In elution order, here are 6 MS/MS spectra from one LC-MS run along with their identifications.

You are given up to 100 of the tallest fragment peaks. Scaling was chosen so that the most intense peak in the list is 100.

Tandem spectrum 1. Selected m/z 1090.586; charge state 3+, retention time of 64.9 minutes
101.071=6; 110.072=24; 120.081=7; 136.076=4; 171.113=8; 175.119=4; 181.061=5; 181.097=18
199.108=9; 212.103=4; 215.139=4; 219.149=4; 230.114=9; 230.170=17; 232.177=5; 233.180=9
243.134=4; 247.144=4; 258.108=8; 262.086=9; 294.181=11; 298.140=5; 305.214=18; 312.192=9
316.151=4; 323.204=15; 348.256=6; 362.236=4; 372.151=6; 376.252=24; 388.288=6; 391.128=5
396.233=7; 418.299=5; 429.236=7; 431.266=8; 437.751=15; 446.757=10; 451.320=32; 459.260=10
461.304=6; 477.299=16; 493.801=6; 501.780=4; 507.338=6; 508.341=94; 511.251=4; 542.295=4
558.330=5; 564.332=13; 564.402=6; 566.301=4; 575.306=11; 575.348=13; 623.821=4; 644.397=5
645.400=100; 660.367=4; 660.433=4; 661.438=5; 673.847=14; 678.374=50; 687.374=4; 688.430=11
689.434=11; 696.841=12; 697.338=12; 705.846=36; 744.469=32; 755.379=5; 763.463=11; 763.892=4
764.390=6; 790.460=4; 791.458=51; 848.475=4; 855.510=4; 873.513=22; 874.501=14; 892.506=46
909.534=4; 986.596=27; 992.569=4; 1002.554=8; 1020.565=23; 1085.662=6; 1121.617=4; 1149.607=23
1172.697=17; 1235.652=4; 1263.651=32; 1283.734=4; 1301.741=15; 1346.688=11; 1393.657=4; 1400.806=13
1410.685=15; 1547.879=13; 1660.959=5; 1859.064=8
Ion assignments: 451.32 y1 +K[TMTpro], 508.34 y2 +G, 645.40 y3 +H, 323.20 y3^2, 744.47 y4 +V, 873.51 y5 +E, 986.60 y6 +L, 493.80 y6^2, 1085.66 y7 +V, 1172.70 y8 +S, 1301.74 y9 +E, 1400.81 y10 +V, 1547.88 y11 +F, 1660.96 y12 +L, 1859.06 y14 +PT, 376.25 b1 +[TMTpro]-A, 477.30 b2 +T, 564.33 b3 +S, 678.37 b4 +N, 791.46 b5 +L, 892.51 b6 +T, 1020.57 b7 +Q, 1149.61 b8 +E, 1263.65 b9 +N, 1410.69 b10 +M[Oxidation], 1283.73 y9-18, 660.37 b4-18, 874.50 b6-18, 1002.55 b7-18, 1346.69 b10-64, 1393.66 b10-17, 348.26 a1, 763.46 a5, 992.57 a7, 1121.62 a8, 1235.65 a9, 171.11 int PT-28, 181.10 int PT-18, 199.11 int PT, 212.10 int TQ-18, 215.14 int LT, 219.15 int FV-28, 230.11 int TQ, 243.13 int LE, 247.14 int FV, 258.11 int QE, 262.09 int NM[Oxidation], 294.18 int PTL-18, 298.14 int VES-18, 312.19 int PTL, 316.15 int VES, 372.15 int QEN, 391.13 int ENM[Oxidation], 429.24 int ESVL, 459.26 int PTLF, 558.33 int PTLFV, 687.37 int PTLFVE, 101.07 Q immonium, 110.07 H immonium, 120.08 F immonium, 305.21 cleaved tag
Top candidate: [TMTpro]-ATSNLTQENM[Oxidation]PTLFVESVLEVHGK[TMTpro] as its M+1 isotope
Confidence: firm
Other contenders: -
Elemental formula: C131[13C]14H236N32[15N]4O46S | Species: Homo sapiens

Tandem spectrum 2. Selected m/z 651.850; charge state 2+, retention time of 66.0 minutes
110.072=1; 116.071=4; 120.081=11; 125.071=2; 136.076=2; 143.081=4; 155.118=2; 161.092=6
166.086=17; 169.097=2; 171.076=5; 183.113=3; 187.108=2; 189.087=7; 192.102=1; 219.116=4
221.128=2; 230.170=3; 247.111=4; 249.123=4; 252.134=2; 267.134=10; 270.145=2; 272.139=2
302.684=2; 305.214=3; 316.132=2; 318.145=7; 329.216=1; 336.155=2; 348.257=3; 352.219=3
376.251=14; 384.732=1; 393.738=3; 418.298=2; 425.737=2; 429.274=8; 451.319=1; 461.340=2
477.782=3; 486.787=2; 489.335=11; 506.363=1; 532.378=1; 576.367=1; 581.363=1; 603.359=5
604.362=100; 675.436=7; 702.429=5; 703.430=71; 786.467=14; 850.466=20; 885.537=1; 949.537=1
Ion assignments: 166.09 y1 +F, 267.13 y2 +T, 376.25 b1 +[TMTpro]-A, 489.34 b2 +L, 604.36 b3 +D, 703.43 b4 +V, 850.47 b5 +M[Oxidation], 949.54 b6 +V, 249.12 y2-18, 336.16 y3-18, 786.47 b5-64, 885.54 b6-64, 348.26 a1, 461.34 a2, 576.37 a3, 675.44 a4, 161.09 int ST-28, 169.10 int VS-18, 171.08 int ST-18, 187.11 int VS, 189.09 int ST, 219.12 int VM[Oxidation]-28, 247.11 int VM[Oxidation], 120.08 F immonium, 305.21 cleaved tag
Top candidate: [TMTpro]-ALDVM[Oxidation]VSTF
Confidence: firm
Other contenders: -
Elemental formula: C52[13C]7H96N10[15N]2O18S | Species: Homo sapiens

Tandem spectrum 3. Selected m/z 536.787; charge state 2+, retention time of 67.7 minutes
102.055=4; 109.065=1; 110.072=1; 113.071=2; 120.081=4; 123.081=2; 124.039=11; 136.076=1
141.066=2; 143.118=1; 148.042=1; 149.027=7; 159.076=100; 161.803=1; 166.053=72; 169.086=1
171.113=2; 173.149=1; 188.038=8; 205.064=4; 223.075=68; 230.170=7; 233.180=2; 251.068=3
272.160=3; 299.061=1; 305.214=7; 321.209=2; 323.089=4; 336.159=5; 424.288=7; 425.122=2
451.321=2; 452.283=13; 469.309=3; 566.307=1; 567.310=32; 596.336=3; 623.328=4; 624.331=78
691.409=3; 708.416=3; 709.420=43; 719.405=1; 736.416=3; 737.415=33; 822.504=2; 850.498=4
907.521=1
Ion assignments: 166.05 y1 +M[Oxidation], 223.08 y2 +G, 336.16 y3 +L, 452.28 b1 +[TMTpro]-F, 567.31 b2 +D, 624.33 b3 +G, 737.42 b4 +I, 850.50 b5 +L, 907.52 b6 +G, 102.06 y1-64, 148.04 y1-18, 159.08 y2-64, 205.06 y2-18, 272.16 y3-64, 719.41 b4-18, 424.29 a1, 596.34 a3, 709.42 a4, 822.50 a5, 143.12 int GI-28, 171.11 int GI, 120.08 F immonium, 305.21 cleaved tag
Top candidate: [TMTpro]-FDGILGM[Oxidation]
Confidence: firm
Other contenders: -
Elemental formula: C42[13C]7H78N8[15N]2O14S | Species: Homo sapiens

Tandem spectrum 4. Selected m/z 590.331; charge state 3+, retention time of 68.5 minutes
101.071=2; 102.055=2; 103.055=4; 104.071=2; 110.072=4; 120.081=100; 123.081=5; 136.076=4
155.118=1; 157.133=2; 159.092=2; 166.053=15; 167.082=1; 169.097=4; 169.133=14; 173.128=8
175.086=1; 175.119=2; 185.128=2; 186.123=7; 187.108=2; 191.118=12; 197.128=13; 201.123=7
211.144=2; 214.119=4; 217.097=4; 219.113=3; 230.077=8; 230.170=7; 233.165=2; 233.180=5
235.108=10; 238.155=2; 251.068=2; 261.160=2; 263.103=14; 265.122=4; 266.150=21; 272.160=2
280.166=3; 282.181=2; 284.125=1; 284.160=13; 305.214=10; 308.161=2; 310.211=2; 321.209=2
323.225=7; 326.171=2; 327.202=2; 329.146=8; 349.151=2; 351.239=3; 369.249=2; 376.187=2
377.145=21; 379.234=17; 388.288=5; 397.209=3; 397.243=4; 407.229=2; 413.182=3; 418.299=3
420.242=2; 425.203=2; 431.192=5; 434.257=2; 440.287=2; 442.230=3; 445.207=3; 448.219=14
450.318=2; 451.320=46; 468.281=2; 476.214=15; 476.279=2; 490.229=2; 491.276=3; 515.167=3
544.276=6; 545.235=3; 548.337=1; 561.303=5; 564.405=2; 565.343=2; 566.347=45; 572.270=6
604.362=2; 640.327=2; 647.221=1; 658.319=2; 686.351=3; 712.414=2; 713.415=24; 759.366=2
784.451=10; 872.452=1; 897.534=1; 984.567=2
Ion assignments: 451.32 y1 +K[TMTpro], 566.35 y2 +D, 713.42 y3 +F, 784.45 y4 +A, 897.53 y5 +L, 984.57 y6 +S, 263.10 b2 +FD, 377.15 b3 +N, 476.21 b4 +V, 686.35 b6 +LP, 872.45 b8 +VS, 548.34 y2-18, 572.27 b5-17, 235.11 a2, 349.15 a3, 448.22 a4, 157.13 int LA-28, 169.10 int VS-18, 169.13 int PV-28, 173.13 int SL-28, 185.13 int LA, 186.12 int NV-28, 187.11 int VS, 191.12 int AF-28, 197.13 int PV, 201.12 int SL, 211.14 int LP, 214.12 int NV, 219.11 int AF, 230.08 int DN, 266.15 int PVS-18, 272.16 int SLA, 284.16 int PVS, 310.21 int VLP, 327.20 int NVL, 329.15 int DNV, 397.24 int LPVS, 442.23 int DNVL, 468.28 int PVSLA, 120.08 F immonium, 305.21 cleaved tag
Top candidate: FDNVLPVSLAFDK[TMTpro]
Confidence: firm
Other contenders: -
Elemental formula: C77[13C]7H130N16[15N]2O23 | Species: Homo sapiens

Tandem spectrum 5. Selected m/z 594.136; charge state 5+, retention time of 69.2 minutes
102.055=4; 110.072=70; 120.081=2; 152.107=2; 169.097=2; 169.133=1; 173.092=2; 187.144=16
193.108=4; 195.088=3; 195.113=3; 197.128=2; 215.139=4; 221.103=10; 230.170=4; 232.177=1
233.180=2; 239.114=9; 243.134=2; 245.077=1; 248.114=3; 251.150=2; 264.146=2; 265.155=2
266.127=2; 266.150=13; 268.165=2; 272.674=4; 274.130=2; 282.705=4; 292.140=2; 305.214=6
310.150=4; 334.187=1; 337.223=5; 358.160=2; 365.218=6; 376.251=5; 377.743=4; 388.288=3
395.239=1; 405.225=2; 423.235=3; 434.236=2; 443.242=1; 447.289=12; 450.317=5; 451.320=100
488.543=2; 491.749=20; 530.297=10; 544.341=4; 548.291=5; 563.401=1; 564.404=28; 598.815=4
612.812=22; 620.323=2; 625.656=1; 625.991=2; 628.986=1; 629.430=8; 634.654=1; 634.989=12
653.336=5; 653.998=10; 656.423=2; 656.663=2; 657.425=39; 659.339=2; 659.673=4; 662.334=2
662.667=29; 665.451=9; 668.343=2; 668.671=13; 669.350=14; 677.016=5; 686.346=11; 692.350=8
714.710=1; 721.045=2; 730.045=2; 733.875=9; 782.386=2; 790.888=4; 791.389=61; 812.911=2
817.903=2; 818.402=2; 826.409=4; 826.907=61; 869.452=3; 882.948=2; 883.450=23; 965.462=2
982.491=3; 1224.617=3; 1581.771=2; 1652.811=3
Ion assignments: 451.32 y1 +K[TMTpro], 564.40 y2 +L, 282.71 y2^2, 665.45 y3 +T, 657.43 y9^2, 434.24 b4^2, 982.49 b5 +D, 491.75 b5^2, 548.29 b6^2 +L, 1224.62 b7 +E, 612.81 b7^2, 669.35 b8^2 +L, 733.88 b9^2 +E, 1581.77 b10 +D, 791.39 b10^2, 1652.81 b11 +A, 826.91 b11^2, 883.45 b12^2 +I, 634.99 b13^3 +H, 668.67 b14^3 +T, 692.35 b15^3 +A, 730.05 b16^3 +I, 965.46 b5-17, 782.39 b10-18^2, 817.90 b11-18^2, 173.09 int TA, 187.14 int LT-28, 197.13 int LT-18, 215.14 int LT, 221.10 int HT-18, 239.11 int HT, 243.13 int LE, 245.08 int ED, 251.15 int IH, 292.14 int HTA-18, 310.15 int HTA, 358.16 int EDL, 423.24 int AIHT, 102.06 E immonium, 110.07 H immonium, 305.21 cleaved tag, 818.40 b11-18^2+i
Top candidate: [TMTpro]-RYNEDLELEDAIHTAILTLK[TMTpro] as its M+1 isotope
Confidence: firm
Other contenders: -
Elemental formula: C120[13C]14H219N29[15N]4O41 | Species: Homo sapiens

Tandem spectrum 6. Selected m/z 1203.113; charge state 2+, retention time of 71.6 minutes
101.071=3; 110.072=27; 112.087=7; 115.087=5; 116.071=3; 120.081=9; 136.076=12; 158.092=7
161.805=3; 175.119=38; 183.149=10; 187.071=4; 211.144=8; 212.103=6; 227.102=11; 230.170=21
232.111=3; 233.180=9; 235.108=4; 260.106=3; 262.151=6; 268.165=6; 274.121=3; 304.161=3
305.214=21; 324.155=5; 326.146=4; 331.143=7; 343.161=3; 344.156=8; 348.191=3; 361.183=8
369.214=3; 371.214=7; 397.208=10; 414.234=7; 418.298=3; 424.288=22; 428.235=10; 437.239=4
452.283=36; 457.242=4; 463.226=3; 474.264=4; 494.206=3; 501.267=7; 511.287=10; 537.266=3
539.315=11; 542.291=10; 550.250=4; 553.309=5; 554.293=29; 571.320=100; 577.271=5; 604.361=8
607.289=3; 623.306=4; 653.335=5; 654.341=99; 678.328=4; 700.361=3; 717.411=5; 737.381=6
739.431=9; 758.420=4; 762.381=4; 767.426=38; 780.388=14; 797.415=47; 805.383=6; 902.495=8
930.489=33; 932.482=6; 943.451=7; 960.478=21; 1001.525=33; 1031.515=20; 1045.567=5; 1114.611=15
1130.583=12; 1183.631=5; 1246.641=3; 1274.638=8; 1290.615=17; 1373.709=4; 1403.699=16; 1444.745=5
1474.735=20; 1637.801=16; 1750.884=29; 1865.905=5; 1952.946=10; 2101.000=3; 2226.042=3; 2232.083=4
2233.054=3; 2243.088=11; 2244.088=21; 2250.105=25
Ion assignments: 175.12 y1 +R, 304.16 y2 +E, 361.18 y3 +G, 474.26 y4 +L, 571.32 y5 +P, 700.36 y6 +E, 797.42 y7 +P, 960.48 y8 +Y, 1031.52 y9 +A, 1130.58 y10 +V, 1290.62 y11 +C[Carbamidomethyl], 1403.70 y12 +L, 1474.74 y13 +A, 1637.80 y14 +Y, 1750.88 y15 +I, 1865.91 y16 +D, 1952.95 y17 +S, 452.28 b1 +[TMTpro]-F, 539.32 b2 +S, 654.34 b3 +D, 767.43 b4 +I, 930.49 b5 +Y, 1001.53 b6 +A, 1114.61 b7 +L, 1274.64 b8 +C[Carbamidomethyl], 1373.71 b9 +V, 1444.75 b10 +A, 158.09 y1-17, 344.16 y3-17, 457.24 y4-17, 553.31 y5-18, 554.29 y5-17, 780.39 y7-17, 943.45 y8-17, 424.29 a1, 739.43 a4, 902.50 a5, 1246.64 a8, 183.15 int PL-28, 187.07 int GE, 211.14 int PL, 227.10 int PE, 232.11 int C[Carbamidomethyl]V-28, 235.11 int YA, 260.11 int C[Carbamidomethyl]V, 268.17 int PLG, 274.12 int LC[Carbamidomethyl], 324.16 int PEP, 331.14 int C[Carbamidomethyl]VA, 348.19 int IYA, 397.21 int EPLG, 437.24 int PEPL, 494.21 int C[Carbamidomethyl]VAY, 623.31 int PEPLGE, 112.09 R-17 immonium, 120.08 F immonium, 136.08 Y immonium, 305.21 cleaved tag
Top candidate: [TMTpro]-FSDIYALC[Carbamidomethyl]VAYPEPLGER as its M+1 isotope
Confidence: firm
Other contenders: -
Elemental formula: C104[13C]7H167N23[15N]2O32S | Species: Homo sapiens

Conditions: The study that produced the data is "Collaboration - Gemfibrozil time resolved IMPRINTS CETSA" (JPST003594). Species sampled: Homo sapiens. Sample details: strain: PC3; fraction: 12. The peptides result from digestion with trypsin. The mass spectrometer used was Q Exactive, with HCD as the fragmentation method.